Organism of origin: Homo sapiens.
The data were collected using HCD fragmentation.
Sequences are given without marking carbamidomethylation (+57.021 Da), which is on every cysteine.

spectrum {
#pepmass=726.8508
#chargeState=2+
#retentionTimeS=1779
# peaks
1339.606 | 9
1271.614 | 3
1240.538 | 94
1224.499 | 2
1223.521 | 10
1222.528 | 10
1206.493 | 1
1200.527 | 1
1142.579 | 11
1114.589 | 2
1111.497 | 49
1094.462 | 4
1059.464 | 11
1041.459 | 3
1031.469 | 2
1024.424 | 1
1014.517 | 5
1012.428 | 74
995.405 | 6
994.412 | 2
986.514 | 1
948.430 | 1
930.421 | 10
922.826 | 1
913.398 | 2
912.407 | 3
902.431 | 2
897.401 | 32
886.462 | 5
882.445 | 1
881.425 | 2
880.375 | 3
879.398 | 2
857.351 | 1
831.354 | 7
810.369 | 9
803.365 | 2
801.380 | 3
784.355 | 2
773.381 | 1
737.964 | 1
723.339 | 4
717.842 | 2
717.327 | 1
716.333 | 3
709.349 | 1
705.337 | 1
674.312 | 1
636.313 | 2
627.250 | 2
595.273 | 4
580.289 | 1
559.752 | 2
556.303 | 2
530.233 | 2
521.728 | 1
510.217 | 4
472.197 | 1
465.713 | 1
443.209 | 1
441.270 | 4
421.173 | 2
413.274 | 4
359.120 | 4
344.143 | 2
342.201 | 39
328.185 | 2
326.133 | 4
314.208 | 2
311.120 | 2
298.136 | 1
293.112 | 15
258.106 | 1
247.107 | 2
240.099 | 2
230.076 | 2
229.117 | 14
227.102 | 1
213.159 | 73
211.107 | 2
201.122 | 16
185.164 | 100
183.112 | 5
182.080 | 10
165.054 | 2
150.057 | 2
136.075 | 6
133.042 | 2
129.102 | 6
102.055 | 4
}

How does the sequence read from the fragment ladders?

Precursor m/z 726.8508, charge 2+, neutral mass 1451.687 Da.

Start at 19.018 (water plus a proton) and follow the y series from the C-terminus:
y1 182.080: +163.062 = Y
y2 311.120: +129.040 = E
y(n) 723.339: +412.219 = a gap (residues unknown)
y(n) 810.369: +87.030 = S
y(n) 897.401: +87.032 = S
y(n) 1012.428: +115.027 = D
y(n) 1111.497: +99.069 = V
y(n) 1240.538: +129.041 = E
y(n) 1339.606: +99.068 = V
From the last y ion to the whole peptide (MH+): 113.09 = L/I

The b series goes from the N-terminus, and its starting value is a proton (1.007):
b2 213.159: +212.152 = tentatively L/I + V, order unknown
b3 342.201: +129.042 = E
b4 441.270: +99.069 = V
b(n) 886.462: +445.192 = a gap (residues unknown)
b(n) 1014.517: +128.055 = Q
b(n) 1142.579: +128.062 = Q
b(n) 1271.614: +129.035 = E
Step from the last b ion to MH+ less water: 163.07 = Y

From b 886.462, y 723.339 and the neutral mass: 156.10 = R

The peptide comes out as LVEVDSSRQQEY, calculated mass 1451.689 Da. Note that the steps do not separate L from I.

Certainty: very strong, 99%
Fragment matches: 102.055 = immonium E | 136.075 = immonium Y | 182.080 = y1 | 185.164 = a2 | 201.122 = int. VE-28 | 211.107 = int. VE-18 | 213.159 = b2 | 229.117 = int. VE | 240.099 = int. QE-18 | 258.106 = int. QE | 293.112 = y2-18 | 311.120 = y2 | 314.208 = a3 | 326.133 = int. EVD-18 | 328.185 = int. VEV | 342.201 = b3 | 344.143 = int. EVD | 413.274 = a4 | 421.173 = y3-18 | 441.270 = b4 | 443.209 = int. VEVD | 636.313 = b11^2+ | 717.842 = p-18^2+ | 723.339 = y5 | 810.369 = y6 | 879.398 = y7-18 | 880.375 = y7-17 | 886.462 = b8 | 897.401 = y7 | 994.412 = y8-18 | 995.405 = y8-17 | 1012.428 = y8 | 1014.517 = b9 | 1094.462 = y9-17 | 1111.497 = y9 | 1142.579 = b10 | 1222.528 = y10-18 | 1223.521 = y10-17 | 1240.538 = y10 | 1271.614 = b11 | 1339.606 = y11